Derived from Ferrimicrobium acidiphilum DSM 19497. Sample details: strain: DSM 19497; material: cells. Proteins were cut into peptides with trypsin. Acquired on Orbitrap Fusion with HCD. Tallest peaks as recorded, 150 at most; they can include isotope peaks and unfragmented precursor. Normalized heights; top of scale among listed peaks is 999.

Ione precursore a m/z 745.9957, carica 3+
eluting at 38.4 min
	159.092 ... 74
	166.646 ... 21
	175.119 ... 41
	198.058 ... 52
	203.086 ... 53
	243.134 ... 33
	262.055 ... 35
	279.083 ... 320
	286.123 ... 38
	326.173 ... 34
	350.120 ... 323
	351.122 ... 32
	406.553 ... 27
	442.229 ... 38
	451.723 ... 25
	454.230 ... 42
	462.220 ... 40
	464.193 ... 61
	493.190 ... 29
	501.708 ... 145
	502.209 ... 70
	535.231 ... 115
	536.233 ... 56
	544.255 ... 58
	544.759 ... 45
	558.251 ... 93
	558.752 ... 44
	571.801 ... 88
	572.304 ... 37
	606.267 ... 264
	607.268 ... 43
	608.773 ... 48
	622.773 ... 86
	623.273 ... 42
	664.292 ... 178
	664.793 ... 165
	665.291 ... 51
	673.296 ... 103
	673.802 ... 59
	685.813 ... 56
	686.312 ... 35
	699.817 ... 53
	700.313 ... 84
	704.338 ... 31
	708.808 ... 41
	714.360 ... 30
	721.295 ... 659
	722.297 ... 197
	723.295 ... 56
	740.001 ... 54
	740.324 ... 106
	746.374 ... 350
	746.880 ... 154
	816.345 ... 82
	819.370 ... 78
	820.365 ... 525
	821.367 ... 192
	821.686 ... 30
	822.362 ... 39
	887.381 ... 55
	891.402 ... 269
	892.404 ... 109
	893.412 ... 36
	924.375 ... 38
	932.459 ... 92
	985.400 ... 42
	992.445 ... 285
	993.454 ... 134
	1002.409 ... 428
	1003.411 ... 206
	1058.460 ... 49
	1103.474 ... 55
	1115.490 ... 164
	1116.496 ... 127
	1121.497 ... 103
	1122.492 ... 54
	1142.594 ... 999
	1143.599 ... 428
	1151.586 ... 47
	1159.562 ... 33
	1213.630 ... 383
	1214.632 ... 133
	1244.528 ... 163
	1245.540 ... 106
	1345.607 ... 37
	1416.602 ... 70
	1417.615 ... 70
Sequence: WGDRDWADIETAVDAAC[+57.0215]ER
Match probability: 99%
Elemental formula: C94H138N28O34S
Calculated monoisotopic mass: 2234.9651 Da
Mass error: +0.1 ppm
Bond coverage: 12 of 18
Observed mass: 2234.965 Da
Stretches of unproven order: W1-W6, C17-E18
Fragment ions:
159.092	immonium W
175.119	y1+
243.134	int. IE
464.193	y3+
493.190	b8-NH3++
501.708	b8++
502.209	b8++ isotope
535.231	y4+
536.233	y4+ isotope
558.251	b9++
558.752	b9++ isotope
606.267	y5+
607.268	y5+ isotope
622.773	b10++
623.273	b10++ isotope
664.292	b11-H2O++
664.793	b11-H2O++ isotope
665.291	b11-H2O++ 2nd isotope
673.296	b11++
673.802	b11++ isotope
708.808	b12++
721.295	y6+
722.297	y6+ isotope
723.295	y6+ 2nd isotope
740.001	precursor-H2O+++
740.324	precursor-NH3+++
816.345	b6+
820.365	y7+
821.367	y7+ isotope
887.381	b7+
891.402	y8+
892.404	y8+ isotope
893.412	y8+ 2nd isotope
992.445	y9+
993.454	y9+ isotope
1002.409	b8+
1003.411	b8+ isotope
1103.474	y10-H2O+
1115.490	b9+
1116.496	b9+ isotope
1121.497	y10+
1122.492	y10+ isotope
1244.528	b10+
1245.540	b10+ isotope
Likely interfering peptide: M[+15.9949]MAPILDEIAEDK, charge 2, m/z 746.36; its peaks: b2+ 279.083, b3+ 350.120, y4+ 462.220, y7+ 819.370, y8+ 932.459, y10+ 1142.594, y11+ 1213.630, b12+ 1345.607